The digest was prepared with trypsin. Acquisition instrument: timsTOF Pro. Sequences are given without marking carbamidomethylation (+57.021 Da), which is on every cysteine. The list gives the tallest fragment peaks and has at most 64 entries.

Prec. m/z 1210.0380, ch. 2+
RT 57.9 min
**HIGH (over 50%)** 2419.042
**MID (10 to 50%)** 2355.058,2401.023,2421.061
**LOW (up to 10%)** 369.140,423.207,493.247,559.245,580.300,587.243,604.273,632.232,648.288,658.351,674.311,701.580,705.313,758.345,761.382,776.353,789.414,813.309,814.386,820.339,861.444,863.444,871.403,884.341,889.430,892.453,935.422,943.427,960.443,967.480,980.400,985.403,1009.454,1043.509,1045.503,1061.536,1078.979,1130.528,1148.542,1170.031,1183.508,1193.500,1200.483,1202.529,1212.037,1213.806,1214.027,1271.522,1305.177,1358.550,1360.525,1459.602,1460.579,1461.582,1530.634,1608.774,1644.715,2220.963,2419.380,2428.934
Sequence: AQGEAFTALATSASQTAM(ox)DEM(ox)QK
Conf.: 0.99
Calculated mass: 2418.0679 Da
Error: -2.7 ppm
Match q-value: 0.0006
Observed mass: 2418.061 Da
Stretches of unproven order: A1-F6, S14-Q15, M18-K23
Identified fragments: y6 (813.309), y7 (884.341), y8 (985.403), y10 (1200.483), y11 (1271.522), y12 (1358.550), y13 (1459.602), y14 (1530.634), b6 (604.273), b7 (705.313), b8 (776.353), b9 (889.430), b11 (1061.536), b12 (1148.542), b4-NH3 (369.140), b6-NH3 (587.243), b8-H2O (758.345), b11-H2O (1043.509), b12-H2O (1130.528), a9 (861.444)